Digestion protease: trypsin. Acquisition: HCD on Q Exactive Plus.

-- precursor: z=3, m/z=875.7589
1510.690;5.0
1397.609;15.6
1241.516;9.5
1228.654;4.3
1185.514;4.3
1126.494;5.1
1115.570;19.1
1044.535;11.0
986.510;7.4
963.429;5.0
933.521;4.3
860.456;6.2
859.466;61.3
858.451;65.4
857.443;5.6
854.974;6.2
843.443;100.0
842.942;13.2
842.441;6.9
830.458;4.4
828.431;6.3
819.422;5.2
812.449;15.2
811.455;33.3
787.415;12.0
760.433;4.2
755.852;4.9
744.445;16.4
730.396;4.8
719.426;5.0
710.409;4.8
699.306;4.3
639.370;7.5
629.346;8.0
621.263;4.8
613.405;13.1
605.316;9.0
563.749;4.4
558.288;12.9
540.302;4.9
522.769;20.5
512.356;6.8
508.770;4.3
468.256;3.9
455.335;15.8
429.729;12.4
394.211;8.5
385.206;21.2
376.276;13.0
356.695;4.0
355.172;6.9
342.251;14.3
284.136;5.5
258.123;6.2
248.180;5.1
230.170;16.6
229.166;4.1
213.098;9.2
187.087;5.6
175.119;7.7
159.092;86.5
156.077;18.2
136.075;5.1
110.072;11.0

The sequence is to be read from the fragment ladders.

For precursor m/z 875.7589 and charge 3+: neutral mass 2624.255 Da.

y ladder (C-terminus first), start = water + proton (19.018):
y1 156.077: +137.059 = H
y2 213.098: +57.021 = G
y3 284.136: +71.038 = A
y4 355.172: +71.036 = A
y5 468.256: +113.084 = L/I
y6 605.316: +137.060 = H
y(n) 963.429: +358.113 = a gap (residues unknown)
y(n) 1126.494: +163.065 = Y
y(n) 1241.516: +115.022 = D
y(n) 1397.609: +156.093 = a mass that would fit R, or G + V
y(n) 1510.690: +113.081 = L/I
What remains between the final y ion and the whole peptide (MH+)? 1114.57 = a gap (residues unknown)

b ions read from the N-terminal end; the starting point is a proton (1.007):
b(n) 629.346: +628.339 = a gap (residues unknown)
b(n) 730.396: +101.050 = T
b(n) 787.415: +57.019 = G
b(n) 858.451: +71.036 = A
b(n) 1044.535: +186.084 = W
b(n) 1115.570: +71.035 = A
b(n) 1228.654: +113.084 = L/I

Combined: [628.339]TGAWAL[156.093]DY[358.113]HLAAGH. These steps give only the mass of each gap. Mass does not tell L from I, so L stands for either.

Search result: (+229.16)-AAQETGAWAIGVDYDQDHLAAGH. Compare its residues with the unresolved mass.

(+229.16)-AAQE accounts for the 628.339 gap (calc. 628.338).
GV accounts for the 156.093 gap (calc. 156.090).
DQD accounts for the 358.113 gap (calc. 358.112).
Calculated mass 2624.246 Da; observed 2624.255 Da.

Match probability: 0.99
What each peak is:
- W immonium, 159.09
- b_7, 858.45
- internal-IGVD, 385.21
- b_9, 1115.57
- y_1, 156.08
- tag ion, 230.17
- y_13, 1397.61
- b_6, 787.42
- H immonium, 110.07
- b_8, 1044.54
- y_11, 1241.52
- y_2, 213.10
- y_6, 605.32
- b_4, 629.35
- y_4, 355.17
- y_3, 284.14
- Y immonium, 136.08
- y_10, 1126.49
- y_14, 1510.69
- y_9, 963.43
- y_14 2+, 755.85
- y_11 2+, 621.26
- b_5, 730.40
- a_7, 830.46
- y_10 2+, 563.75
- y_13 2+, 699.31
- b_10, 1228.65
- y_5, 468.26